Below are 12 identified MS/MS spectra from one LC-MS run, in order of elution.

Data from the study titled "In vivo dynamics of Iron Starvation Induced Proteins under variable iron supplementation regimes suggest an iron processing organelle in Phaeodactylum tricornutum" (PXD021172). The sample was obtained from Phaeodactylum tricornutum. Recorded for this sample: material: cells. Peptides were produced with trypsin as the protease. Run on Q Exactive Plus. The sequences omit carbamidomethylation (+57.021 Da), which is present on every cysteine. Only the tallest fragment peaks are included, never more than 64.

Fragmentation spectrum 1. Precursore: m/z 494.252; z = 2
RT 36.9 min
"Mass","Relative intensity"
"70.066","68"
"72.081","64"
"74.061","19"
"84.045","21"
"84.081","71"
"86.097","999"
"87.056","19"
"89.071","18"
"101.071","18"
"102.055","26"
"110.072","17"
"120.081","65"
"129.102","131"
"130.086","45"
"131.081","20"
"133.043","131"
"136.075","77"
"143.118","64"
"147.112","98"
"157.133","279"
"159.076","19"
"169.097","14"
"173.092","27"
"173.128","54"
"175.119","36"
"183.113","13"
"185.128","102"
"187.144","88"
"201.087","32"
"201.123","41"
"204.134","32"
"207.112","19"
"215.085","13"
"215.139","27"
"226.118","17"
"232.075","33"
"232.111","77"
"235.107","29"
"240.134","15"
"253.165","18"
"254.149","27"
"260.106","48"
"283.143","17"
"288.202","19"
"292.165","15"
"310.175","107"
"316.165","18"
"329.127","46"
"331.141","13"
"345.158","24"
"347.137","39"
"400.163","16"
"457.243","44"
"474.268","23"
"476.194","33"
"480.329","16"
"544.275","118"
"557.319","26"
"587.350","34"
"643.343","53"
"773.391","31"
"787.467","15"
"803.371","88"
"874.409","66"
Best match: LACVSFYK
Conf.: very high
Close rivals: -
PTMs: only the fixed ones
Organism: Phaeodactylum tricornutum
Residues the ladder does not order: none
What each peak is: 72.081: imm. V, 84.081: imm. K-NH3, 86.097: imm. L/I, 120.081: imm. F, 129.102: y1-H2O, 130.086: y1-NH3, 133.043: imm. C(cam), 136.075: imm. Y, 147.112: y1, 157.133: a2, 185.128: b2, 207.112: int. SF-CO, 232.075: int. AC, 232.111: int. CV-CO, 235.107: int. SF, 260.106: int. CV, 292.165: y2-H2O, 310.175: y2, 329.127: int. CVS-H2O, 331.141: int. ACV, 345.158: b3, 347.137: int. CVS, 457.243: y3, 544.275: y4, 643.343: y5, 803.371: y6, 874.409: y7

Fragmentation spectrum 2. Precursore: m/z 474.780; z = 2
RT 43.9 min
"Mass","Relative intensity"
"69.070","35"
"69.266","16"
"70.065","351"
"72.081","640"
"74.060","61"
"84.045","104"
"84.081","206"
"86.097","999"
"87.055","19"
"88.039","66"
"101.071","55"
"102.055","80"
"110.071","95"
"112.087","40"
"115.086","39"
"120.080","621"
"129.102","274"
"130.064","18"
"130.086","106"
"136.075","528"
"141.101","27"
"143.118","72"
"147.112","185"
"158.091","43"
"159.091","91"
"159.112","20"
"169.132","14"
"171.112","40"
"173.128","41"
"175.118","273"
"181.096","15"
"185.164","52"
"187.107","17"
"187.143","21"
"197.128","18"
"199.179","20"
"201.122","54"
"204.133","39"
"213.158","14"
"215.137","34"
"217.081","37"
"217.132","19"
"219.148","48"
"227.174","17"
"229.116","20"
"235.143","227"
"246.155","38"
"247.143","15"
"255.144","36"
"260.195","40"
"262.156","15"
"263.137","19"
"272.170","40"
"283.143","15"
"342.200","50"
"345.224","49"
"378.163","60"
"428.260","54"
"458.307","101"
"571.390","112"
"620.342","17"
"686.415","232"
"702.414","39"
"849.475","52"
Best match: VYDILVAR
Conf.: very high
Close rivals: -
PTMs: none
Organism: Phaeodactylum tricornutum
Residues the ladder does not order: none
What each peak is: 72.081: imm. V, 86.097: imm. L/I, 88.039: imm. D, 112.087: imm. R-NH3, 136.075: imm. Y, 143.118: int. VA-CO, 158.091: y1-NH3, 171.112: int. VA, 175.118: y1, 185.164: int. LV-CO, 199.179: int. IL-CO, 201.122: int. DI-CO, 213.158: int. LV, 227.174: int. IL, 229.116: int. DI, 235.143: a2, 246.155: y2, 263.137: b2, 342.200: int. DIL, 345.224: y3, 378.163: b3, 458.307: y4, 571.390: y5, 686.415: y6, 849.475: y7

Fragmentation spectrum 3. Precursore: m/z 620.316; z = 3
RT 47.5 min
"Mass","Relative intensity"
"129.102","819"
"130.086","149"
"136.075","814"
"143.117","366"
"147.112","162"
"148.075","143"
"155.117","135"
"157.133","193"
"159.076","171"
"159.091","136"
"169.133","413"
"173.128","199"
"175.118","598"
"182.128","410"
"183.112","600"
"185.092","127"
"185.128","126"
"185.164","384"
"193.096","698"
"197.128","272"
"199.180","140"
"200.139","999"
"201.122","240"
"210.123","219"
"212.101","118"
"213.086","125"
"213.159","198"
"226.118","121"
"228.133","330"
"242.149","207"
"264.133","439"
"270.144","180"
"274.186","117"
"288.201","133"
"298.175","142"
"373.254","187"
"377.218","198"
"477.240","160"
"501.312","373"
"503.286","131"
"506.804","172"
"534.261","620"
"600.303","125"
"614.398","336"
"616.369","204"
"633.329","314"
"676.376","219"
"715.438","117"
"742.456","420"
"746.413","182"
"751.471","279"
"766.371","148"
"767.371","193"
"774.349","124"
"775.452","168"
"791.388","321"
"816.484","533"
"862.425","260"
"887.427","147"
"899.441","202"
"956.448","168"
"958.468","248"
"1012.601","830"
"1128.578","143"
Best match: VITCNVADDEGALQVVR
Conf.: high
Close rivals: -
PTMs: only the fixed ones
Organism: Phaeodactylum tricornutum
Residues the ladder does not order: V1-I2, T3-E10, G11-A12
What each peak is: 175.118: y1, 185.164: a2, 213.159: b2, 274.186: y2, 373.254: y3, 501.312: y4, 614.398: y5, 742.456: y7

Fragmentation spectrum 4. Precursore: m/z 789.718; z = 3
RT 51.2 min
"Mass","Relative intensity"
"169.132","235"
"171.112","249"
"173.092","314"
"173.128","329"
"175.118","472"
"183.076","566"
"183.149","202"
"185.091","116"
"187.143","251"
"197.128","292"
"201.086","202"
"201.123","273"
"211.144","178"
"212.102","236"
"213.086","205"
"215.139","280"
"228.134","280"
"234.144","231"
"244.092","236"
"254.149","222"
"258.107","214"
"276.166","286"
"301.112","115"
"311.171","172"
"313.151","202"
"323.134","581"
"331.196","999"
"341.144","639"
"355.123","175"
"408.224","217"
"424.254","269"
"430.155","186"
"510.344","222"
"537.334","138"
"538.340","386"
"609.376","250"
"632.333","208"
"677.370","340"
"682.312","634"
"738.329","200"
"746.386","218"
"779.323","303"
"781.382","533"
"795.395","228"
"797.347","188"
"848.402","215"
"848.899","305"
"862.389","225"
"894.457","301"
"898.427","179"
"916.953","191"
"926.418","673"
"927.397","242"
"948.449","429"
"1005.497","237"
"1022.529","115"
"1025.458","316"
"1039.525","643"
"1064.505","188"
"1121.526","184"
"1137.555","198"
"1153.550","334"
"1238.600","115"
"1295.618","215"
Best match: EAGTITVGENEIKVFGEM(+15.99)DPSK
Conf.: high
Close rivals: -
PTMs: oxidation on M18
Organism: Phaeodactylum tricornutum
Residues the ladder does not order: E1-A2, T4-I5, T6-V7, G8-I12, V14-F15, G16-D19, S21-K22
What each peak is: 173.092: a2, 183.076: b2-H2O, 201.086: b2, 234.144: y2, 258.107: b3, 301.112: int. GEN, 331.196: y3, 341.144: b4-H2O, 430.155: int. GENE, 779.323: y7, 848.402: y15²⁺, 848.899: y15²⁺+i, 862.389: y8-CH4SO, 948.449: y17²⁺, 1025.458: y9, 1153.550: y10

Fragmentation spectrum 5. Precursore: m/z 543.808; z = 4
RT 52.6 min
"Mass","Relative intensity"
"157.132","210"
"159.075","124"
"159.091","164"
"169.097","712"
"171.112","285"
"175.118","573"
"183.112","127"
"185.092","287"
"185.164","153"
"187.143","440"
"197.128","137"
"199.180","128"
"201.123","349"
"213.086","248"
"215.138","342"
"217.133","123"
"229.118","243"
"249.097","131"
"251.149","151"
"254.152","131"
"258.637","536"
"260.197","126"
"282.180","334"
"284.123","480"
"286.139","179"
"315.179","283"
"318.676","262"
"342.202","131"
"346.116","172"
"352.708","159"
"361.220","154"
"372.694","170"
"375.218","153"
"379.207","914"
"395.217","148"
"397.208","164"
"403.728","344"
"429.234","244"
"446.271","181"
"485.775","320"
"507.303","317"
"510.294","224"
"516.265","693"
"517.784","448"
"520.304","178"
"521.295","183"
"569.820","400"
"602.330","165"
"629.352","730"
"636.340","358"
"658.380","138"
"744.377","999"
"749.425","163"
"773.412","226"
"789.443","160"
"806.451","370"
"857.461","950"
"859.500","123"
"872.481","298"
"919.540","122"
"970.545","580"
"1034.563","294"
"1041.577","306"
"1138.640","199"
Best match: KLQHELGIDPALLDLHGFR
Conf.: high
Close rivals: -
PTMs: none
Organism: Phaeodactylum tricornutum
Residues the ladder does not order: K1-H4, G17-F18
What each peak is: 169.097: int. PA, 171.112: int. LG, 175.118: y1, 185.092: int. DP-CO, 201.123: int. ID-CO, 213.086: int. DP, 229.118: int. ID, 251.149: int. LH, 254.152: b4²⁺, 258.637: y4²⁺, 282.180: int. PAL, 284.123: int. DPA, 286.139: int. GID, 315.179: y5²⁺, 318.676: b5²⁺, 342.202: int. LLD, 372.694: y6²⁺, 375.218: b6²⁺, 379.207: y3, 395.217: b7-NH3²⁺, 397.208: int. IDPA, 403.728: b7²⁺, 429.234: y7²⁺, 485.775: y8²⁺, 507.303: b4, 510.294: int. PALLD, 516.265: y4, 517.784: b9²⁺, 521.295: y9²⁺, 569.820: y10²⁺, 629.352: y5, 636.340: b5, 744.377: y6, 749.425: b6, 806.451: b7, 857.461: y7, 919.540: b8, 970.545: y8, 1034.563: b9, 1041.577: y9, 1138.640: y10

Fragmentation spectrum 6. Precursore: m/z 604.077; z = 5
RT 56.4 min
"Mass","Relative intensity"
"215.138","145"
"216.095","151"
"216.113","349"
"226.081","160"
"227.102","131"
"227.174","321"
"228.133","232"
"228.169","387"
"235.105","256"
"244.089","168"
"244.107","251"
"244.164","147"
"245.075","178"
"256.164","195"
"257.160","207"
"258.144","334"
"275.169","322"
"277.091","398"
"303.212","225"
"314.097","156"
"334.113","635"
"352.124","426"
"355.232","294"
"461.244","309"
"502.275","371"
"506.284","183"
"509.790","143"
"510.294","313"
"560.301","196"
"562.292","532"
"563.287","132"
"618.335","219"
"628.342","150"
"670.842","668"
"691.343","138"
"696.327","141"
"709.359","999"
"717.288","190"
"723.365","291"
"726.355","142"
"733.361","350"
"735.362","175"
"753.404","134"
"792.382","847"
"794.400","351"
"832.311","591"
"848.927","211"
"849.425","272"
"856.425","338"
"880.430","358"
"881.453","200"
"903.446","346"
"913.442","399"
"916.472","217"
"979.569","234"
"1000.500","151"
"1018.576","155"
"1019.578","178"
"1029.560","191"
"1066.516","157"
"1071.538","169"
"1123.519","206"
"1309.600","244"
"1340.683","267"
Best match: GLRCDDDVDFTHSLYVDQFDWEKR
Conf.: high
Close rivals: -
PTMs: only the fixed ones
Organism: Phaeodactylum tricornutum
Residues the ladder does not order: G1-D6, V8-V16, D17-Q18, W21-E22, K23-R24
What each peak is: 303.212: y2, 618.335: y4, 717.288: b6, 733.361: y5, 832.311: b7, 880.430: y6, 903.446: y14-H2O²⁺, 1123.519: y8

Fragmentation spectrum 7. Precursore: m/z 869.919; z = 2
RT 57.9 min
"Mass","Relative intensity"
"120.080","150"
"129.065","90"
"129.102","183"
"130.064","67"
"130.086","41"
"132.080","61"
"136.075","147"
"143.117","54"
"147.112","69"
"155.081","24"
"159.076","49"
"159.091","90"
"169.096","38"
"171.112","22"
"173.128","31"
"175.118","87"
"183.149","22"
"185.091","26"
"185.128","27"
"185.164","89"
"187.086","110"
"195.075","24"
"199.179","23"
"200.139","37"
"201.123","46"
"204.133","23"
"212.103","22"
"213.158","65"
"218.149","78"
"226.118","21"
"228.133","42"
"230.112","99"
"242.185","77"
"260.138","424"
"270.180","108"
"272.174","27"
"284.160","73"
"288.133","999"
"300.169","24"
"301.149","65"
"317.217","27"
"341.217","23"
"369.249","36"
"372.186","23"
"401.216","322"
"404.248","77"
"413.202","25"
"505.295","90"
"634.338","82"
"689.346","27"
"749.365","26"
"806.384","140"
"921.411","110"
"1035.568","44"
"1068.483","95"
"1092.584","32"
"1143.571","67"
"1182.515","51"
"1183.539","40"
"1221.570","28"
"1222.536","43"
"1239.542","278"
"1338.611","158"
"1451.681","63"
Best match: TWLVGNFDGDETSVAK
Conf.: very high
Close rivals: -
PTMs: none
Residues the ladder does not order: T1-W2
What each peak is: 120.080: imm. F, 129.102: y1-H2O, 130.086: y1-NH3, 143.117: int. VA-CO, 147.112: y1, 159.091: imm. W, 171.112: int. VA, 185.164: int. LV-CO, 200.139: y2-H2O, 201.123: y2-NH3, 213.158: int. LV, 218.149: y2, 260.138: a2, 270.180: int. LVG, 272.174: int. WL-CO, 288.133: b2, 300.169: int. WL, 317.217: y3, 401.216: b3, 404.248: y4, 505.295: y5, 634.338: y6, 749.365: y7, 806.384: y8, 921.411: y9, 1068.483: y10, 1182.515: y11, 1239.542: y12, 1338.611: y13

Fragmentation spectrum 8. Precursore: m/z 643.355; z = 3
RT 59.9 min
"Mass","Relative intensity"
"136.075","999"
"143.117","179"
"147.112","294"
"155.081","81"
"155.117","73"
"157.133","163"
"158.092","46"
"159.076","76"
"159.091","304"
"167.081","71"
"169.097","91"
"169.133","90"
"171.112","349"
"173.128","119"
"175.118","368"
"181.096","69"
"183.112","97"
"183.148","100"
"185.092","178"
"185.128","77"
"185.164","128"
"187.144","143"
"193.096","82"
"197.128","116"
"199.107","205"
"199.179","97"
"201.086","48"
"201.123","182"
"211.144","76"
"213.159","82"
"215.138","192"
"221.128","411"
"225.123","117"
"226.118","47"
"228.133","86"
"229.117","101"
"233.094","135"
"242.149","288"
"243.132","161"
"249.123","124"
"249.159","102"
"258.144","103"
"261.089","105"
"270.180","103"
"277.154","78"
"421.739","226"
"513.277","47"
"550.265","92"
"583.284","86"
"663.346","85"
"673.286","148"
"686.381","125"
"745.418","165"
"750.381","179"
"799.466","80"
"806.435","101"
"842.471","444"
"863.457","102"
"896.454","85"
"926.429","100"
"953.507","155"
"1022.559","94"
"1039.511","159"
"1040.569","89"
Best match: LQLELYGAPTPSNAAAALK
Conf.: high
Close rivals: -
PTMs: none
Organism: Phaeodactylum tricornutum
Residues the ladder does not order: L1-Q2, L3-A8, P9-T10, S12-L18
What each peak is: 136.075: imm. Y, 147.112: y1, 225.123: b2-NH3, 226.118: int. GAP, 242.149: b2, 421.739: y9²⁺, 745.418: y8, 842.471: y9, 1022.559: y11-H2O, 1040.569: y11

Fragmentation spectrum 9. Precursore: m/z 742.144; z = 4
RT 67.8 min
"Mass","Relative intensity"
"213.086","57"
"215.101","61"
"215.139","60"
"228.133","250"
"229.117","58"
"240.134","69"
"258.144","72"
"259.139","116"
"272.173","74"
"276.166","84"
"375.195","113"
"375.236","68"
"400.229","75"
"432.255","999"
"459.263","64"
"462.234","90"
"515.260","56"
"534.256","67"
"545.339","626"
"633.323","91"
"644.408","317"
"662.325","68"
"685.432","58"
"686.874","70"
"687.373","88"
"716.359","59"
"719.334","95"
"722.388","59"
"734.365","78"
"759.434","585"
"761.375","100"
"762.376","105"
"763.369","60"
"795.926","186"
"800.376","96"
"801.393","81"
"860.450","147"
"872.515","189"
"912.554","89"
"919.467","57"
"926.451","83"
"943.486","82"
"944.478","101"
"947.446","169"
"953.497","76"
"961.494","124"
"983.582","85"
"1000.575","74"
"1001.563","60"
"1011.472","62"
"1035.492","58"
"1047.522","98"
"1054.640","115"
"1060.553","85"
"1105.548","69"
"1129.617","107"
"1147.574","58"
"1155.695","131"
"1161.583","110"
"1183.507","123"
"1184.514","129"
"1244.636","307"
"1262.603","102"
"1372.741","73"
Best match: NLFEKEVTVDSIFAKDEQIDVLGVTR
Conf.: very high
Close rivals: -
PTMs: none
Organism: Phaeodactylum tricornutum
Residues the ladder does not order: N1-L2, E4-E6, D10-I12, T25-R26
What each peak is: 215.101: int. VD, 228.133: b2, 229.117: int. EV, 240.134: int. EK-H2O, 258.144: int. EK, 259.139: y2-NH3, 276.166: y2, 375.195: b3, 375.236: y3, 432.255: y4, 462.234: int. FAKD, 534.256: int. FEKE, 545.339: y5, 644.408: y6, 686.874: y12²⁺, 687.373: y12²⁺+i, 722.388: y13²⁺, 759.434: y7, 761.375: b6, 795.926: y14²⁺, 860.450: b7, 872.515: y8, 943.486: b8-H2O, 944.478: b8-NH3, 953.497: y17²⁺, 961.494: b8, 1000.575: y9, 1047.522: b18²⁺, 1060.553: b9, 1129.617: y10, 1161.583: b20²⁺, 1244.636: y11, 1372.741: y12

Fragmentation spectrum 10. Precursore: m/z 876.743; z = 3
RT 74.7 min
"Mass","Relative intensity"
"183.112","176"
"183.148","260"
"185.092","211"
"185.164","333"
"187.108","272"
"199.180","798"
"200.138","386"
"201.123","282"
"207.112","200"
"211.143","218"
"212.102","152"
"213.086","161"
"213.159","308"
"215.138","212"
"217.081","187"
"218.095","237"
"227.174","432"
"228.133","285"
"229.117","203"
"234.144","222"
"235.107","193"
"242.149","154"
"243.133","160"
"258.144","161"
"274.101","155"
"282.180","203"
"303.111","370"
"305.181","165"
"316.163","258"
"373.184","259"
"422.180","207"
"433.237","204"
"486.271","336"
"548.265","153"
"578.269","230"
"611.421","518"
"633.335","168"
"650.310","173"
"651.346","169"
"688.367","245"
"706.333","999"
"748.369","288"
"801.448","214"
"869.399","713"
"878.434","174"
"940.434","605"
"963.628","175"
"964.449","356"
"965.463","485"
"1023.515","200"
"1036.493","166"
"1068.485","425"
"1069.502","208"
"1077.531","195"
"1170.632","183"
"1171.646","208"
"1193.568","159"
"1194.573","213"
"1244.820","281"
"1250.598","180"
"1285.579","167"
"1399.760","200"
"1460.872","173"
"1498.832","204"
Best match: FSVFGLIGDGTSYSEGAAYGTDQASK
Conf.: high
Close rivals: -
PTMs: none
Organism: Phaeodactylum tricornutum
Residues the ladder does not order: F1-S2, V3-L6, I7-E15, G16-A17, G20-T21, S25-K26
What each peak is: 207.112: a2, 234.144: y2, 235.107: b2, 274.101: int. DGT, 305.181: y3, 316.163: b3-H2O, 433.237: y4, 548.265: y5, 633.335: b6-H2O, 651.346: b6, 706.333: y7, 869.399: y8, 940.434: y9, 1068.485: y11

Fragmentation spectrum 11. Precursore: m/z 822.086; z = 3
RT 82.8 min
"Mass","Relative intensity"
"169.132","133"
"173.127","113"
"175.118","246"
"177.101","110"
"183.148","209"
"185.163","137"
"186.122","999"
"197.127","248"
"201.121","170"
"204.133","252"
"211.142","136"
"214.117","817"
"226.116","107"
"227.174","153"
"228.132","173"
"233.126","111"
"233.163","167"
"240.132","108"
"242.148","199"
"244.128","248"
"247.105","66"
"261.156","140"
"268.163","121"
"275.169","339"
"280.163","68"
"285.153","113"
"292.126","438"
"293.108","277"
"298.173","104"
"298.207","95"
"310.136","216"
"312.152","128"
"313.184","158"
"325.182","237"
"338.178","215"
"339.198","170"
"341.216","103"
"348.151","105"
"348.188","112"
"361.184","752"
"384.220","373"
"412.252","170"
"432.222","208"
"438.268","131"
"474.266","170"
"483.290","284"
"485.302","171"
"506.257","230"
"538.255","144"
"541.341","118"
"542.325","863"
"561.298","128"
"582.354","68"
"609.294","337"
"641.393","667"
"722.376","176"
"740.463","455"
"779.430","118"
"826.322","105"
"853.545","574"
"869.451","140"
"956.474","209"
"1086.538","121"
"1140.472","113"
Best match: LKEIYQAIYEGAESFLAAEYR
Conf.: high
Close rivals: -
PTMs: none
Organism: Phaeodactylum tricornutum
Residues the ladder does not order: L1-E13, A18-E19
What each peak is: 175.118: y1, 338.178: y2, 538.255: y4, 609.294: y5, 722.376: y6, 869.451: y7, 956.474: y8

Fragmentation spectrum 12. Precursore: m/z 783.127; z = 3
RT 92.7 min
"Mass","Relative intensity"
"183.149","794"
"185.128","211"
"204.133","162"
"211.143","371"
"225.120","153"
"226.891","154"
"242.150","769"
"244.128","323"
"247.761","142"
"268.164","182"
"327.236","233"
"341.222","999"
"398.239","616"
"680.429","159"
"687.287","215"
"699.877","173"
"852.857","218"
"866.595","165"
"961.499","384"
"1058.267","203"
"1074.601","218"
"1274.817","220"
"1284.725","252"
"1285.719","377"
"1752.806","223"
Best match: LAGLPGITLNLPIIGETYLGPPK
Conf.: high
Close rivals: -
PTMs: none
Organism: Phaeodactylum tricornutum
Residues the ladder does not order: L1-A2, L4-L11, P12-I14, G15-L19, P21-K23
What each peak is: 183.149: int. LP-CO, 185.128: b2, 211.143: int. LP, 242.150: b3, 268.164: int. GLP, 341.222: y3, 398.239: y4, 961.499: y9, 1284.725: y12, 1285.719: y12+i